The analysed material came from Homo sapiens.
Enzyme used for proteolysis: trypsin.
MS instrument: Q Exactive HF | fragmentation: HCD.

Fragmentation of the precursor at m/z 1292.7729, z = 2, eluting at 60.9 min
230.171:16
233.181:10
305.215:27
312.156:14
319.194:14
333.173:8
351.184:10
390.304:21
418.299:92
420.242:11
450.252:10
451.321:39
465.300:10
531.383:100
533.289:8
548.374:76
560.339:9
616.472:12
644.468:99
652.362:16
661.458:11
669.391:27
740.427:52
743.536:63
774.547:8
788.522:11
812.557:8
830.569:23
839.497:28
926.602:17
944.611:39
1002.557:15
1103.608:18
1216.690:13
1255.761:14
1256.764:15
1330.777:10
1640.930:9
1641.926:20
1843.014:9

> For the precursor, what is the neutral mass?
M = (m/z − 1.00728) × 2 = 2583.531 Da.

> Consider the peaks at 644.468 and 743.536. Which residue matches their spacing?
The separation is 99.068, consistent with valine (V) at residue mass 99.068.

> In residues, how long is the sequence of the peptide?
A total of 17 residues.

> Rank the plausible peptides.
(tmtpro)-LLIVSNPVDILTYVAW(diox)K(tmtpro) 90%

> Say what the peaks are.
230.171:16 ?
233.181:10 ?
305.215:27 intact tag
312.156:14 internal PVD
319.194:14 ?
333.173:8 ?
351.184:10 ?
390.304:21 a1
418.299:92 b1
420.242:11 ?
450.252:10 ?
451.321:39 y1
465.300:10 ?
531.383:100 b2
533.289:8 ?
548.374:76 ?
560.339:9 ?
616.472:12 a3
644.468:99 b3
652.362:16 y2-NH3
661.458:11 ?
669.391:27 y2
740.427:52 y3
743.536:63 b4
774.547:8 ?
788.522:11 ?
812.557:8 b5-H2O
830.569:23 b5
839.497:28 y4
926.602:17 b6-H2O
944.611:39 b6
1002.557:15 y5
1103.608:18 y6
1216.690:13 y7
1255.761:14 b9
1256.764:15 b9 iso1
1330.777:10 ?
1640.930:9 y11
1641.926:20 ?
1843.014:9 ?

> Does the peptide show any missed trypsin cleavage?
There are none.

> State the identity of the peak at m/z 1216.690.
m/z 1216.690 is due to y7, that is, the last 7 residues (LTYVAWK), charge 1+.

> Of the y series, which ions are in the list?
y1, y2, y3, y4, y5, y6, y7 and y11.

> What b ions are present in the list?
b1, b2, b3, b4, b5, b6 and b9.